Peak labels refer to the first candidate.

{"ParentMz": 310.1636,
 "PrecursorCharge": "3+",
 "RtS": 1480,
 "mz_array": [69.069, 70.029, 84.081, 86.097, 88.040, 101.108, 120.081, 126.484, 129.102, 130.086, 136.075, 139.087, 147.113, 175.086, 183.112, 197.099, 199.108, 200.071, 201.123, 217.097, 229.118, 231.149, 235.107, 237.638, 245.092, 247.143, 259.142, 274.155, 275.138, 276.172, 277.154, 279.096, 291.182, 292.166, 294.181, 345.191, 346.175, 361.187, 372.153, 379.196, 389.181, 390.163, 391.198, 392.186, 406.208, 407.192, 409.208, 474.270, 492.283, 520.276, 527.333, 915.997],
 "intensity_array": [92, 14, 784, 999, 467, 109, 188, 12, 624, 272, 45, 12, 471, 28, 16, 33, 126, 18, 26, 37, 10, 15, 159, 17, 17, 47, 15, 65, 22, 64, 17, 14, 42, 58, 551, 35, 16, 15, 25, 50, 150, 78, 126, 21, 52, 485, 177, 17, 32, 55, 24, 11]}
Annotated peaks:
86.097 imm. L/I
84.081 imm. K-NH3
129.102 y1-H2O+
294.181 y2+
407.192 b3+
147.113 y1+
88.040 imm. D
130.086 y1-NH3+
120.081 imm. F
409.208 y3+
389.181 b3-H2O+
391.198 y3-H2O+
101.108 a1+
390.163 b3-NH3+
274.155 b2-H2O+
276.172 y2-H2O+
292.166 b2+
520.276 b4+
379.196 a3+
136.075 imm. Y
492.283 a4+
201.123 int. DL-CO
275.138 b2-NH3+
277.154 y2-NH3+
279.096 int. YD
229.118 int. DL
Call: KYDLDFK
Match confidence: high
Modifications: none
Molecular formula: C44H65N9O13
Calculated monoisotopic mass: 927.4702 Da
Bond coverage: 5 of 6
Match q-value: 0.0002
Measured neutral mass: 927.469 Da
Order not fixed by the main ion series: K1-Y2

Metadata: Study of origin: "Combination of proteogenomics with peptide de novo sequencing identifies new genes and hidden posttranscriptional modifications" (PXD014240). The sample analysed here came from Sordaria macrospora. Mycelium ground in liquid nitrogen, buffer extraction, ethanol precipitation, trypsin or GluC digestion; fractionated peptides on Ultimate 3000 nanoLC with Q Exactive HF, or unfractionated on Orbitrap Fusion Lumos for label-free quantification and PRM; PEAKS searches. Sample conditions: strain: R19027 (wild type); genotype: wild type; genome: PRJNA391581; material: mycelium; time: 7 days; medium: BMM liquid medium; method: trypsin digestion, pH 8. The digest was prepared with trypsin.